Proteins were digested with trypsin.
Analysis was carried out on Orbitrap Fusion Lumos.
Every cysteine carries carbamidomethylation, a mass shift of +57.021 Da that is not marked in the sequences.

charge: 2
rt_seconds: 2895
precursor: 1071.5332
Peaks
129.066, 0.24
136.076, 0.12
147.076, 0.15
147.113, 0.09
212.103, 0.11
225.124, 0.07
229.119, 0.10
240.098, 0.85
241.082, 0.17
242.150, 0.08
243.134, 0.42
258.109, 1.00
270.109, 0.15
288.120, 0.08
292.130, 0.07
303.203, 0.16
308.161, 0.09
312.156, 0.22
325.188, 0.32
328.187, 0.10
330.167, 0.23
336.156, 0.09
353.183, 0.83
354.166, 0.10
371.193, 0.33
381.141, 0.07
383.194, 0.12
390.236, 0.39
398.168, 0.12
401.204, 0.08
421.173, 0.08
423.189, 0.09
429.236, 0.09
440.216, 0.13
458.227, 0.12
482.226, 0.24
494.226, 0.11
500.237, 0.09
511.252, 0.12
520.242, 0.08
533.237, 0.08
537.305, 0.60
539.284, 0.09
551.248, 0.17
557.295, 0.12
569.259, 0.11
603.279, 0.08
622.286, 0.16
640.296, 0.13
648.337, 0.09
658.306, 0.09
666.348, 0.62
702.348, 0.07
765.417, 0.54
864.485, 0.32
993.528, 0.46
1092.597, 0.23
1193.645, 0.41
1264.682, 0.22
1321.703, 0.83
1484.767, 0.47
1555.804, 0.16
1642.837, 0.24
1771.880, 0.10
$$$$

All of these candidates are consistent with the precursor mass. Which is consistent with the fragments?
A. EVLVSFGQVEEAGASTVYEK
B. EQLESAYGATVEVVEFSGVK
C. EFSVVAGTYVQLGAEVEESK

The answer is EQLESAYGATVEVVEFSGVK, option B. Series b and y, matched ions: 2 for A, 20 for B and 1 for C.

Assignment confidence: very high, 99%
Assigned peaks: 147.113 y1, 303.203 y3, 390.236 y4, 537.305 y5, 666.348 y6, 765.417 y7, 864.485 y8, 993.528 y9, 1092.597 y10, 1193.645 y11, 1264.682 y12, 1321.703 y13, 1484.767 y14, 1555.804 y15, 1642.837 y16, 1771.880 y17, 258.109 b2, 371.193 b3, 500.237 b4, 658.306 b6, 648.337 y6-H2O, 240.098 b2-H2O, 241.082 b2-NH3, 353.183 b3-H2O, 354.166 b3-NH3, 482.226 b4-H2O, 569.259 b5-H2O, 640.296 b6-H2O, 129.066 int. GA, 225.124 int. LE-H2O, 229.119 int. VE, 242.150 int. QL, 243.134 int. LE, 270.109 int. ESA-H2O, 288.120 int. ESA, 292.130 int. AYG, 312.156 int. LES-H2O, 328.187 int. VEV, 330.167 int. LES, 401.204 int. LESA, 421.173 int. EFSG, 429.236 int. TVEV, 458.227 int. QLES, 136.076 imm Y